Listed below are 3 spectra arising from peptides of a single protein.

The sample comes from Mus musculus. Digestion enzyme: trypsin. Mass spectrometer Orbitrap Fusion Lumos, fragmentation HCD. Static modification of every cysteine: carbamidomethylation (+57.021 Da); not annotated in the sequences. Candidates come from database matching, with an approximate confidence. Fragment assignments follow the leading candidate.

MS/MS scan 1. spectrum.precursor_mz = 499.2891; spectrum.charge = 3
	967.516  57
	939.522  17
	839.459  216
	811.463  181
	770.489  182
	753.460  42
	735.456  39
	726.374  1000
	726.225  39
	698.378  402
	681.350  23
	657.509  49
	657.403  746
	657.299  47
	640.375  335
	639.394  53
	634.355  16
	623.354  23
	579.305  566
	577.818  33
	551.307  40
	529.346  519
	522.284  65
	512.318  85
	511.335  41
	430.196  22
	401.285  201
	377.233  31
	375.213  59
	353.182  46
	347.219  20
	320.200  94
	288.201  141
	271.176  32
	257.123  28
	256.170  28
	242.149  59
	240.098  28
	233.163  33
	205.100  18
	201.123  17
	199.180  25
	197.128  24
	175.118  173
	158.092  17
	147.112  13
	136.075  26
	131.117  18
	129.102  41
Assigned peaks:
mz,ion
175.118,y1 +R
288.201,y2 +L
401.285,y3 +L
529.346,y4 +Q
657.403,y5 +Q
770.489,y6 +L
375.213,b3 +RFA
522.284,b4 +F
579.305,b5 +G
726.374,b6 +F
839.459,b7 +L
967.516,b8 +Q
158.092,y1-NH3
271.176,y2-NH3
511.335,y4-H2O
512.318,y4-NH3
640.375,y5-NH3
753.460,y6-NH3
377.233,y6-NH3^2+
347.219,a3
551.307,a5
698.378,a6
811.463,a7
939.522,a8
242.149,int. LQ
257.123,int. QQ
Rank 1: RFAFGFLQQLLR
Posterior probability: 0.99
Competing matches: none

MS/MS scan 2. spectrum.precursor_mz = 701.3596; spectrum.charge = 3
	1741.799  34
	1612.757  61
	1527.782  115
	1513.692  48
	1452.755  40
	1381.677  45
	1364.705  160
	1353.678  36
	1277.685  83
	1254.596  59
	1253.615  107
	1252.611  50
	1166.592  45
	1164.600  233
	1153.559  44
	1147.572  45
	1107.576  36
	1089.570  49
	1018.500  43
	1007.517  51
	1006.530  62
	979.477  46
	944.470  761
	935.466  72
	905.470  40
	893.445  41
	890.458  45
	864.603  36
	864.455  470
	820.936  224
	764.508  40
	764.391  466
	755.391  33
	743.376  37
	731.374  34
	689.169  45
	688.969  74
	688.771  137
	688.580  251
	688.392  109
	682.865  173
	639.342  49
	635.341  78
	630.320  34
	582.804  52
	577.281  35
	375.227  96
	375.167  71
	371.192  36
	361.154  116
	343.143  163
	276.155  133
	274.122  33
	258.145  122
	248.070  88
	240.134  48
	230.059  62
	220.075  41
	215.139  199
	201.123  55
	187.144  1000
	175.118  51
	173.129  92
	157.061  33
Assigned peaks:
mz,ion
276.155,y2 +EK
375.227,y3 +V
635.341,y5 +PY
905.470,y7 +RN
1006.530,y8 +T
1107.576,y9 +T
1164.600,y10 +G
582.804,y10^2+
1277.685,y11 +L
639.342,y11^2+
1364.705,y12 +S
682.865,y12^2+
1527.782,y13 +Y
764.391,y13^2+
820.936,y14^2+ +I
864.455,y15^2+ +S
944.470,y16^2+ +C
215.139,b2 +TL
375.167,b3 +C
1353.678,b12
258.145,y2-H2O
731.374,y6-H2O
1089.570,y9-H2O
1147.572,y10-NH3
755.391,y13-H2O^2+
935.466,y16-H2O^2+
187.144,a2
173.129,int. SI-CO
201.123,int. SI
220.075,int. CS-CO
230.059,int. CS-H2O
248.070,int. CS
274.122,int. LC
343.143,int. LCS-H2O
361.154,int. LCS
Rank 1: TLCSIYSLGTTRNPYVEK
Posterior probability: 0.99
Competing matches: none

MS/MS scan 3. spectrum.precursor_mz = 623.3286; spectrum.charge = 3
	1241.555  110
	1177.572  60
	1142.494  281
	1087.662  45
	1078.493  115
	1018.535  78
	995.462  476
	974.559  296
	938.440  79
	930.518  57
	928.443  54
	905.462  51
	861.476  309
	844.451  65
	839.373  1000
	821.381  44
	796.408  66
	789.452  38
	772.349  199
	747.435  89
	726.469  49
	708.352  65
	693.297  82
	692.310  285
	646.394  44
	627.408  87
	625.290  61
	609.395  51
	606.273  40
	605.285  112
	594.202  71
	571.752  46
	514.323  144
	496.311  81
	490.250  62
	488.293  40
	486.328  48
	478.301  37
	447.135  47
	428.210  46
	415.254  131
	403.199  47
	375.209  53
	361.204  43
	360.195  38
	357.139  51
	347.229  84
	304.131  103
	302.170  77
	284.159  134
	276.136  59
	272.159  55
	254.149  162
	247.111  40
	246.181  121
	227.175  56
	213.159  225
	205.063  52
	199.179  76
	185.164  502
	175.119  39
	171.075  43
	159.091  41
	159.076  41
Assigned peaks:
mz,ion
246.181,y2 +VK
361.204,y3 +D
490.250,y4 +E
605.285,y5 +D
692.310,y6 +S
839.373,y7 +F
938.440,y8 +V
995.462,y9 +G
1142.494,y10 +M[Oxidation]
571.752,y10^2+
1241.555,y11 +V
213.159,b2 +LV
514.323,b5 +STL
627.408,b6 +L
726.469,b7 +V
930.518,b9 +M[Oxidation]G
821.381,y7-H2O
1078.493,y10-CH4SO
1177.572,y11-CH4SO
496.311,b5-H2O
609.395,b6-H2O
185.164,a2
486.328,a5
199.179,int. LL-CO
205.063,int. M[Oxidation]G
227.175,int. LL
247.111,int. VM[Oxidation]
284.159,int. STL-H2O
302.170,int. STL
304.131,int. VM[Oxidation]G
360.195,int. LVM[Oxidation]
403.199,int. VM[Oxidation]GV
415.254,int. STLL
447.135,int. SDED
Rank 1: LVSTLLVM[Oxidation]GVFSDEDVK
Posterior probability: 0.99
Competing matches: none

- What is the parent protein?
  Ryanodine receptor 1 (Ryr1, E9PZQ0).